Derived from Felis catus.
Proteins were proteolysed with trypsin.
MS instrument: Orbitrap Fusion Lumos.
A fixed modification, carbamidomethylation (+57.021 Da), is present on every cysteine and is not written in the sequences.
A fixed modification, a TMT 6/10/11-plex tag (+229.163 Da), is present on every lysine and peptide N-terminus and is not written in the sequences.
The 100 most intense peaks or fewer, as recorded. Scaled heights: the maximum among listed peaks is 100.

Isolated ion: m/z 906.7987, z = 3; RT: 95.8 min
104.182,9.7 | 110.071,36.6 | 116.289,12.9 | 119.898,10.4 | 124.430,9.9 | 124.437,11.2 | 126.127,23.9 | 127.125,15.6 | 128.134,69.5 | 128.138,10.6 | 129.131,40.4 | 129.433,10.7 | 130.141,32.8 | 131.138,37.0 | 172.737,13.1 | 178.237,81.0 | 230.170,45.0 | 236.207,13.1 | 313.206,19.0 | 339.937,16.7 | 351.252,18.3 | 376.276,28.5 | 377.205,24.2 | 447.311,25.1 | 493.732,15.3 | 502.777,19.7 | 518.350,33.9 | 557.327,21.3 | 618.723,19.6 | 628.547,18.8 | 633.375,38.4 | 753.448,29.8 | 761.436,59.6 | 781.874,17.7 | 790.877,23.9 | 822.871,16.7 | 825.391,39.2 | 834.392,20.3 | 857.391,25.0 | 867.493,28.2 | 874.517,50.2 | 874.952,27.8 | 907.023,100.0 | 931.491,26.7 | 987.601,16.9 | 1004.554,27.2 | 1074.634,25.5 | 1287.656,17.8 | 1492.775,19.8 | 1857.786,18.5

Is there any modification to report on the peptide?
Yes. Modification list: oxidation on M1.

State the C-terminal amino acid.
That is lysine (K).

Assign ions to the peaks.
376.276 y1 +K; 447.311 y2 +A; 518.350 y3 +A; 633.375 y4 +D; 761.436 y5 +Q; 874.517 y6 +L; 987.601 y7 +L; 1074.634 y8 +S; 1492.775 y12; 377.205 b1 +M[Oxidation]; 931.491 b6; 822.871 b13++; 557.327 b3-CH4SO; 753.448 b5-CH4SO; 867.493 b6-CH4SO; 1004.554 b7-CH4SO; 857.391 b14-H2O++; 110.071 H immonium; 230.170 cleaved tag; 126.127 tag reporter; 127.125 tag reporter; 128.134 tag reporter; 128.138 tag reporter; 129.131 tag reporter; 130.141 tag reporter; 131.138 tag reporter

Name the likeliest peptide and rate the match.
M[Oxidation]PFPVNHGTSSEDSLLQDAAK (0.99)

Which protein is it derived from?
Ubiquitin carboxyl-terminal hydrolase (UCHL1, A0ABI7ZPN9), residues 303 to 323.